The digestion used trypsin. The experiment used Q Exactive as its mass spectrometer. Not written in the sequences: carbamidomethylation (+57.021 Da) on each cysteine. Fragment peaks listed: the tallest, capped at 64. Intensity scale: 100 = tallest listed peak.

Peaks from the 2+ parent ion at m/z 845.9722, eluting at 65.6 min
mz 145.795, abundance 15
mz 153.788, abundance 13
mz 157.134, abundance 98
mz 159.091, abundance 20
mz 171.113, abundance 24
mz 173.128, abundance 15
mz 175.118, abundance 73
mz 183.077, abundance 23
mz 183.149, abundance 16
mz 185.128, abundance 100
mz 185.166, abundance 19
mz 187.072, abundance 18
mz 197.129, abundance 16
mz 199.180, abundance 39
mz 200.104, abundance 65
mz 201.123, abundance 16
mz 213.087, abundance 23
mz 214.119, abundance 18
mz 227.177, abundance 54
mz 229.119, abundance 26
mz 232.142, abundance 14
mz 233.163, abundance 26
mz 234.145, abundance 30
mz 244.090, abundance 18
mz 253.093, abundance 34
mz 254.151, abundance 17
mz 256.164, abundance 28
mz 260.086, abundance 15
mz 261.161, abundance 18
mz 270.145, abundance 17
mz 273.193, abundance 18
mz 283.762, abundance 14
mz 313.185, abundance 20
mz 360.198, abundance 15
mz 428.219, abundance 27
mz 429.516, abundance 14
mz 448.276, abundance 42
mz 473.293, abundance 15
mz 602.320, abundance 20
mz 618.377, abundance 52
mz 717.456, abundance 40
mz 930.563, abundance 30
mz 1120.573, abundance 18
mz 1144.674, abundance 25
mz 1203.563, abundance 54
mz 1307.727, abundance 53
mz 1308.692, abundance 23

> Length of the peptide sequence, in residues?
The peptide has 16 residues.

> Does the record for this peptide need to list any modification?
No, none to report.

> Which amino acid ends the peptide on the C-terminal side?
The residue is lysine (K).

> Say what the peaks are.
- 234.145: y2
- 448.276: y4
- 618.377: y6
- 717.456: y7
- 930.563: y9
- 1144.674: y11
- 1307.727: y12
- 185.128: b2
- 256.164: b3
- 157.134: a2
- 313.185: internal IAQ

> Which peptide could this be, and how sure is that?
AIAQYDVNVVGLTLSK [firm, 99%]

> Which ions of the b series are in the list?
b2 and b3.

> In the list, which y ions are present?
y2, y4, y6, y7, y9, y11 and y12.